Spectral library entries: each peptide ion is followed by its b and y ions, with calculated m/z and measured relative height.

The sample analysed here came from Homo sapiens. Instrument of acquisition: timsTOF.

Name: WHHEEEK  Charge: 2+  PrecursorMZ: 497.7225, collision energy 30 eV
peak 405.198 591 y3,
peak 461.204 647 b3,
peak 534.241 422 y4,
peak 590.247 999 b4,
peak 671.299 633 y5,
peak 719.290 408 b5,
peak 808.358 471 y6

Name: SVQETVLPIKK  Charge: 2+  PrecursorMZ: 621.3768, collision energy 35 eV
peak 275.208 158 y2,
peak 315.166 269 b3,
peak 444.209 193 b4,
peak 485.345 999 y4,
peak 545.257 185 b5,
peak 598.429 228 y5,
peak 697.497 263 y6,
peak 757.409 99 b7,
peak 798.545 295 y7,
peak 927.587 325 y8,
peak 1055.646 62 y9,
peak 1154.714 185 y10

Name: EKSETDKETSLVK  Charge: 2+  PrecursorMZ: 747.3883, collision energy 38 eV
peak 359.265 865 y3,
peak 474.219 328 b4,
peak 676.388 626 y6,
peak 919.509 999 y8,
peak 1236.632 939 y11,
peak 1248.595 268 b11

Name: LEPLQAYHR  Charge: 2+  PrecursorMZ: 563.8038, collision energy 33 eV
peak 243.134 192 b2,
peak 312.178 196 y2,
peak 340.187 153 b3,
peak 475.241 351 y3,
peak 546.278 836 y4,
peak 581.329 126 b5,
peak 674.337 628 y5,
peak 787.421 510 y6,
peak 815.430 83 b7,
peak 884.474 999 y7,
peak 1013.516 46 y8

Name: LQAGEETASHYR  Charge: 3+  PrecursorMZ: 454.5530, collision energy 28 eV
peak 242.150 193 b2,
peak 313.187 261 b3,
peak 367.683 338 y6++,
peak 432.204 258 y7++,
peak 475.241 93 y3,
peak 496.725 332 y8++,
peak 499.251 429 b5,
peak 525.236 390 y9++,
peak 560.755 271 y10++,
peak 562.273 999 y4,
peak 624.784 503 y11++,
peak 628.294 248 b6,
peak 633.310 287 y5,
peak 734.358 928 y6,
peak 863.401 203 y7,
peak 992.443 161 y8,
peak 1049.465 171 y9,
peak 1120.502 193 y10

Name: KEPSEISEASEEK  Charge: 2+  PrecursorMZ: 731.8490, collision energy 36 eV
peak 442.230 999 b4,
peak 492.230 675 y4,
peak 563.267 688 y5,
peak 571.272 753 b5,
peak 692.310 908 y6,
peak 771.388 117 b7,
peak 779.342 739 y7,
peak 971.468 415 b9,
peak 1021.468 856 y9,
peak 1108.500 714 y10,
peak 1205.553 467 y11,
peak 1316.585 636 b12

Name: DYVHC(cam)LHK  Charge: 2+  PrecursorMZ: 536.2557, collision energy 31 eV
peak 284.172 410 y2,
peak 397.256 578 y3,
peak 515.225 314 b4,
peak 557.286 382 y4,
peak 675.255 337 b5,
peak 694.345 999 y5,
peak 793.414 292 y6,
peak 925.398 443 b7

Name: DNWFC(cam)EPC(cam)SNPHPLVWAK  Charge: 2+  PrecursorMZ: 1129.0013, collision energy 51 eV
peak 404.229 761 y3,
peak 416.156 856 b3,
peak 563.225 904 b4,
peak 713.434 999 y6,
peak 850.493 872 y7,
peak 852.298 159 b6,
peak 947.546 666 y8,
peak 1405.704 729 y12

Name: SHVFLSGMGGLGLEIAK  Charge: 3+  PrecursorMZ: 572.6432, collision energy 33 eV
peak 324.167 454 b3,
peak 331.234 376 y3,
peak 460.277 188 y4,
peak 471.235 285 b4,
peak 523.289 324 y11++,
peak 573.361 402 y5,
peak 584.319 324 b5,
peak 630.382 999 y6,
peak 671.351 409 b6,
peak 728.373 500 b7,
peak 743.466 311 y7,
peak 800.488 415 y8,
peak 857.509 331 y9,
peak 916.435 305 b9,
peak 973.456 285 b10,
peak 988.550 350 y10,
peak 1045.571 480 y11,
peak 1143.562 480 b12

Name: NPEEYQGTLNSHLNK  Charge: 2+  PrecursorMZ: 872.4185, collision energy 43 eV
peak 341.146 322 b3,
peak 374.240 500 y3,
peak 470.188 637 b4,
peak 511.299 322 y4,
peak 598.331 999 y5,
peak 712.374 628 y6,
peak 761.310 411 b6,
peak 919.379 781 b8,
peak 983.527 258 y9,
peak 1032.463 258 b9,
peak 1111.585 967 y10,
peak 1403.691 354 y12,
peak 1532.734 435 y13

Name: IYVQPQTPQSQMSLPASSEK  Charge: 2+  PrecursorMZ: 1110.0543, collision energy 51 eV
peak 277.155 883 b2,
peak 376.223 906 b3,
peak 504.282 929 b4,
peak 601.334 732 b5,
peak 618.309 999 y6,
peak 818.425 418 y8,
peak 830.441 116 b7,
peak 1389.668 244 y13,
peak 1401.683 372 b12

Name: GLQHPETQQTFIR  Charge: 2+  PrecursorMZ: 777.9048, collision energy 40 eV
peak 435.271 456 y3,
peak 436.230 999 b4,
peak 792.436 290 y6,
peak 893.484 246 y7,
peak 1119.579 478 y9,
peak 1120.538 203 b10

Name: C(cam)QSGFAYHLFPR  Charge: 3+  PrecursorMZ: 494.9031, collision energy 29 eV
peak 419.240 394 y3,
peak 525.780 538 y8++,
peak 532.324 653 y4,
peak 554.290 989 y9++,
peak 597.806 768 y10++,
peak 669.383 951 y5,
peak 832.446 500 y6,
peak 903.484 999 y7